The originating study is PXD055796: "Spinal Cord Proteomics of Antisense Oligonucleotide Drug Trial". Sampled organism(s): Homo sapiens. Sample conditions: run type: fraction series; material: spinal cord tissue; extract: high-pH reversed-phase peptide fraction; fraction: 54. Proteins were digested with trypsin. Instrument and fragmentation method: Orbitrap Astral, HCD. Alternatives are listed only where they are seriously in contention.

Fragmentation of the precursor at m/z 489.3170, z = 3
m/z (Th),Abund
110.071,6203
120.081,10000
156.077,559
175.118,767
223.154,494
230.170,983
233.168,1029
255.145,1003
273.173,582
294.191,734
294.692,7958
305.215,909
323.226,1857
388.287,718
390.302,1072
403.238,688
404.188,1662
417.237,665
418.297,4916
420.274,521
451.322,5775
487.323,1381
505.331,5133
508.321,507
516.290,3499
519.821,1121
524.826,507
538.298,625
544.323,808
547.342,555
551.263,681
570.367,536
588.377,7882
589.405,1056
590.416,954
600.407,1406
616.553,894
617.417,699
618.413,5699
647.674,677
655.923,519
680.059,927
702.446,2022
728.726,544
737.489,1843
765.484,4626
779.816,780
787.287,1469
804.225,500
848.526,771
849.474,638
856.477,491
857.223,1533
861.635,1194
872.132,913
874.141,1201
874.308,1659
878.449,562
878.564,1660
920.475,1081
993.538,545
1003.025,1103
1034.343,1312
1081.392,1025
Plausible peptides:
- [+304.2071]-LSIFIHK[+304.2071] - 99%
Modifications: a TMTpro tag on the N-terminus and a TMTpro tag on K7
Elemental formula: C58[13C]14H118N12[15N]4O15
Calculated monoisotopic mass: 1464.9314 Da
Precursor error: -1.5 ppm
Explained intensity: 61%
Bond coverage: 6 of 6
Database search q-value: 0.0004
Protein: Probable E3 ubiquitin-protein ligase HECTD4 (HECTD4, Q9Y4D8)
Location: 1529-1535
Organism: Homo sapiens
Order not fixed by the main ion series: none
Fragment matches:
- 110.071: imm. H
- 120.081: imm. F
- 294.692: y2++
- 305.215: intact tag
- 390.302: a1
- 418.297: b1
- 451.322: y1
- 487.323: b2-H2O
- 505.331: b2
- 524.826: y6++
- 570.367: y2-H2O
- 588.377: y2
- 590.416: a3
- 600.407: b3-H2O
- 618.413: b3
- 737.489: a4
- 765.484: b4
- 848.526: y4
- 878.564: b5